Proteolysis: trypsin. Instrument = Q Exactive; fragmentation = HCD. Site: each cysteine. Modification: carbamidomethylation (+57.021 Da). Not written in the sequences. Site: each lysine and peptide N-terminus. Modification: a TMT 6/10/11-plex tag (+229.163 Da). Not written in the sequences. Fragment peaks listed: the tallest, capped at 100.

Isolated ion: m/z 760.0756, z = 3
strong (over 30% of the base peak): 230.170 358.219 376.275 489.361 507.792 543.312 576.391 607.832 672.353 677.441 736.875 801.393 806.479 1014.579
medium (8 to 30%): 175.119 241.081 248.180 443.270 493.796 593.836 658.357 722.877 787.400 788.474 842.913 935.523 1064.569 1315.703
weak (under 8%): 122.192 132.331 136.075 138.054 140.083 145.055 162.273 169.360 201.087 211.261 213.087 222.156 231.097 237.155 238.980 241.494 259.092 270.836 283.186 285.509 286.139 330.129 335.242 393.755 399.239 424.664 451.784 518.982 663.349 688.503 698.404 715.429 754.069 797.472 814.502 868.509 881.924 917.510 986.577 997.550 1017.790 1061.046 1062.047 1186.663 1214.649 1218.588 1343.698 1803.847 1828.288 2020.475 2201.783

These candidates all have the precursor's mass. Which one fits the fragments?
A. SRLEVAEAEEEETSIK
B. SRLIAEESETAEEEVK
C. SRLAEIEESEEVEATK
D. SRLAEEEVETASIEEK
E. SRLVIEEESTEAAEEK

SRLEVAEAEEEETSIK, option A.

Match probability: 0.99
Peak identities:
ion	m/z
y1	376.275
b7 2+	507.792
y3	576.391
b9 2+	607.832
tag ion	230.170
y4	677.441
b11 2+	736.875
b10 2+	672.353
y2	489.361
b8 2+	543.312
y5	806.479
b7	1014.579
b4 2+	358.219
b12 2+	801.393
y6	935.523
int EE-H2O	241.081
a10	1315.703
b13-H2O 2+	842.913
y7	1064.569
y5-H2O	788.474
b6 2+	443.270
b5-NH3 2+	399.239
y6-H2O	917.510
b5	814.502
a9	1186.663
b10	1343.698
int ET	231.097
int EE	259.092
b6-NH3	868.509
int AE	201.087
a7	986.577
b9	1214.649
b4-NH3	698.404
b4	715.429
b5-NH3	797.472
parent-H2O 3+	754.069
b7-NH3	997.550
int ET-H2O	213.087
b10-H2O 2+	663.349
b2 2+	237.155
int EAE	330.129